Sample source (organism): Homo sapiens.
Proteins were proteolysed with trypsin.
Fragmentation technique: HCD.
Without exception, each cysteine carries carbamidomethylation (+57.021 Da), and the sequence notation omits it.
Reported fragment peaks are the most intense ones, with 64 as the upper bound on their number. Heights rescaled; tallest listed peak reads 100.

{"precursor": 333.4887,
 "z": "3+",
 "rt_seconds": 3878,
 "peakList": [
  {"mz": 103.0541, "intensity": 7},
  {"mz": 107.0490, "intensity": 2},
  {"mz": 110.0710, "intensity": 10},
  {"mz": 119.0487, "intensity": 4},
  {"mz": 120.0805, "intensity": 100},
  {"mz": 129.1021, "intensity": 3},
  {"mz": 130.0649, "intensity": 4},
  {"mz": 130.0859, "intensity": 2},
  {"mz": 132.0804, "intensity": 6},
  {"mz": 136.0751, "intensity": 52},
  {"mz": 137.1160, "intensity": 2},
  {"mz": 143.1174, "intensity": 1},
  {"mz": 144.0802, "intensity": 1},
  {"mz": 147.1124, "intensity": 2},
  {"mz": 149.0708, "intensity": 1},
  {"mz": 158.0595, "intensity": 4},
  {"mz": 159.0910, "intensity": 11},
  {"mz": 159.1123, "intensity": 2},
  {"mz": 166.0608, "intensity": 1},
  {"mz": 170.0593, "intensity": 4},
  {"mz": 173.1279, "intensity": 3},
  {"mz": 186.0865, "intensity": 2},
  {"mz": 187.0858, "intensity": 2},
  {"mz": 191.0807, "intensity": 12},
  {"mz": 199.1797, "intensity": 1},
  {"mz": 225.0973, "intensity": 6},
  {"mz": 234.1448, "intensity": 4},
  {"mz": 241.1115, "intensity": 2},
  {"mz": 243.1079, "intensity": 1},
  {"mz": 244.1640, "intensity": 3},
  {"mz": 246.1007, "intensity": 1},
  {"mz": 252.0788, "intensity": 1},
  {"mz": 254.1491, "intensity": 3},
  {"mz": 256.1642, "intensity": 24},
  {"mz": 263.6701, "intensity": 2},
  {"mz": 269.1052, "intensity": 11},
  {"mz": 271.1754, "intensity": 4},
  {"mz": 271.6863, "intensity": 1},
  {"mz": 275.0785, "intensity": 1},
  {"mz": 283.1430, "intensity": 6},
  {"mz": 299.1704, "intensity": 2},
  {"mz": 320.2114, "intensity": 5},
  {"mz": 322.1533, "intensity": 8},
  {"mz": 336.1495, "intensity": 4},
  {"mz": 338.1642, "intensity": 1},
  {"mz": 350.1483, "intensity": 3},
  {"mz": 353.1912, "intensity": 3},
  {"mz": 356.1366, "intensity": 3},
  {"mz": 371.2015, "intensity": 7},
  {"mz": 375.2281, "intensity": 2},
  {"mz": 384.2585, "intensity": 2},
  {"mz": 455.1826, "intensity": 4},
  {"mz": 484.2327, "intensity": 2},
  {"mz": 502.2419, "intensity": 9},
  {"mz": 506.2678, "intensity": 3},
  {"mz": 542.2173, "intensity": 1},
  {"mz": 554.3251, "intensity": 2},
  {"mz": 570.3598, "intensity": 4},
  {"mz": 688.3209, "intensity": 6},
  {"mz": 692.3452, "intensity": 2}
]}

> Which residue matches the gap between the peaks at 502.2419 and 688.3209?
Measured gap 186.0790 versus residue mass 186.0793: a match to tryptophan (W).

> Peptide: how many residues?
A total of 7 residues.

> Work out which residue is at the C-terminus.
Lysine (K).

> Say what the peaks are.
147.1124 → y1+ +K
234.1448 → y2+ +S
371.2015 → y3+ +H
502.2419 → y4+ +M
688.3209 → y5+ +W
129.1021 → y1-H2O+
130.0859 → y1-NH3+
353.1912 → y3-H2O+
484.2327 → y4-H2O+
336.1495 → y5-NH3++
283.1430 → a2+
225.0973 → internal HS
241.1115 → internal MH-CO
269.1052 → internal MH
322.1533 → internal YW-CO
350.1483 → internal YW
356.1366 → internal MHS
455.1826 → internal WMH
542.2173 → internal WMHS
110.0710 → imm(H)
120.0805 → imm(F)
136.0751 → imm(Y)
159.0910 → imm(W)

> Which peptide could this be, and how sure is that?
FYWMHSK (near certain)